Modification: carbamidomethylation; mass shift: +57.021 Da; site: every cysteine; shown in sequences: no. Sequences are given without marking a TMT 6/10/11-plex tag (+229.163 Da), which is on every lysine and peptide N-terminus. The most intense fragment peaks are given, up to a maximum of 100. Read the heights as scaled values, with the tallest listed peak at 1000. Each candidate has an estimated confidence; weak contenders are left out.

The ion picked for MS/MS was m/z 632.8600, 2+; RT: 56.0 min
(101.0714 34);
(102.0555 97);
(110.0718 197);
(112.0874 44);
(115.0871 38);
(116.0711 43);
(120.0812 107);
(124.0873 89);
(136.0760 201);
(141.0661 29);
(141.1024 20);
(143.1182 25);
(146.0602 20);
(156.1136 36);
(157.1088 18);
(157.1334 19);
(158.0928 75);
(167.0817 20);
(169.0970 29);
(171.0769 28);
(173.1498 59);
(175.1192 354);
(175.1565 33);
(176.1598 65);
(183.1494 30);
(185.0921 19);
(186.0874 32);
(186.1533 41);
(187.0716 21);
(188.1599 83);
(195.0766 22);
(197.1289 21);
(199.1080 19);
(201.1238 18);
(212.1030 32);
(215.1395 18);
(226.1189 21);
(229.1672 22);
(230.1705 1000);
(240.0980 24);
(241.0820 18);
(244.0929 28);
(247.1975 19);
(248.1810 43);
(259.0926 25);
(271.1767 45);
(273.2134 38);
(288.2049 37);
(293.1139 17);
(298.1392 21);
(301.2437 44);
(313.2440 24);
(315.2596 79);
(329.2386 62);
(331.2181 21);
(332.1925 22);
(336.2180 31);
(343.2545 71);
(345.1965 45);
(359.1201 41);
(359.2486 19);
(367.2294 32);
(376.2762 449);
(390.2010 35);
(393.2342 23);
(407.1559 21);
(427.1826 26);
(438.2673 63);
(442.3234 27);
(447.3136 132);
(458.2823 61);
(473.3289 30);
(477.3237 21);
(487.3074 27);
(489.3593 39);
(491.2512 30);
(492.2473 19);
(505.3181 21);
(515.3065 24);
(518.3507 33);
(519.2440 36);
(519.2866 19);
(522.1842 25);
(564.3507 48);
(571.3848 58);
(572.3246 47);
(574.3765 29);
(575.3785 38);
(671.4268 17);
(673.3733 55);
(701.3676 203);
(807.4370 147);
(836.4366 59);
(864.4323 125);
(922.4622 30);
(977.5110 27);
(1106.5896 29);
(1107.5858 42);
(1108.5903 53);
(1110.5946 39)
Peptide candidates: {"IDGGQ[+0.9840]YILR": "99%"}
Calculated mass: 1263.7026 Da
Precursor error: +2.3 ppm
Matched intensity: 47%
Source protein: Titin (Ttn, A2ASS6)
Precursor neutral mass: 1263.705 Da
Order not fixed by the main ion series: none
Fragment matches: imm. R-NH3 (112.0874); imm. Y (136.0760); y1-H2O+ (157.1088); y1-NH3+ (158.0928); y1+ (175.1192); whole tag (230.1705); internal-GGQ[+0.9840] (244.0929); y2-NH3+ (271.1767); y2+ (288.2049); a1+ (315.2596); b1+ (343.2545); internal-DGGQ[+0.9840] (359.1201); internal-GGQ[+0.9840]Y (407.1559); b2+ (458.2823); a3+ (487.3074); b3+ (515.3065); y4+ (564.3507); b4+ (572.3246); a5+ (673.3733); b5+ (701.3676); y7+ (807.4370); a6+ (836.4366); b6+ (864.4323); y8+ (922.4622); b7+ (977.5110)

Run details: The biological material was derived from Mus musculus. The peptides result from digestion with trypsin. Instrument for these spectra: Q Exactive HF.